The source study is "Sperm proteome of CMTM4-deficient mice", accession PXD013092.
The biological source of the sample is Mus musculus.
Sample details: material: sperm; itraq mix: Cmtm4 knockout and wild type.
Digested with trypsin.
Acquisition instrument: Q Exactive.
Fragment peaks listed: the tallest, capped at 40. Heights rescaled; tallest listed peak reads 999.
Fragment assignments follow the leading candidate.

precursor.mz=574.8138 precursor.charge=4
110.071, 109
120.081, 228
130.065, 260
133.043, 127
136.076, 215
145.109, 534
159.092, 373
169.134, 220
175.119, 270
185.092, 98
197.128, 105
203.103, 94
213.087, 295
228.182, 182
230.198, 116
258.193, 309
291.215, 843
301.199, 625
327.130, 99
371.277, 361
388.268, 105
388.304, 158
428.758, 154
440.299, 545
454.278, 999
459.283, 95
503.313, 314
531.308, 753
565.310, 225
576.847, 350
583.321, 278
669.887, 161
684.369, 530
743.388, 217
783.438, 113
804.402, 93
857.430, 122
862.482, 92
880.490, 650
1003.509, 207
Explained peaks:
mz,ion
291.215,y1
454.278,y2
583.321,y3
684.369,y4
783.438,y5
880.490,y6
576.847,y7^2+
669.887,y8^2+
258.193,b1
371.277,b2
531.308,b3
743.388,b5
857.430,b6
565.310,y3-H2O
862.482,y6-H2O
230.198,a1
503.313,a3
169.134,PV-CO internal
185.092,PD-CO internal
197.128,PV internal
213.087,PD internal
327.130,PDN internal
459.283,WK(itraq4) internal
133.043,immonium C(cam)
136.076,immonium Y
159.092,immonium W
145.109,whole tag
Possible peptides:
1) (itraq4)-LLC(cam)PDNTWK(itraq4)PVTEYK(itraq4), probability 99%
Mods: an iTRAQ 4-plex tag on the N-terminus, carbamidomethylation on C3, an iTRAQ 4-plex tag on K9 and an iTRAQ 4-plex tag on K15
Calculated monoisotopic mass: 2295.2299 Da
Error: -1.6 ppm
Intensity explained: 74%
Cleavages seen: 13 of 14
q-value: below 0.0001
From protein: Lactotransferrin (Ltf, P08071)
Taxon: Mus musculus
Neutral mass: 2295.226 Da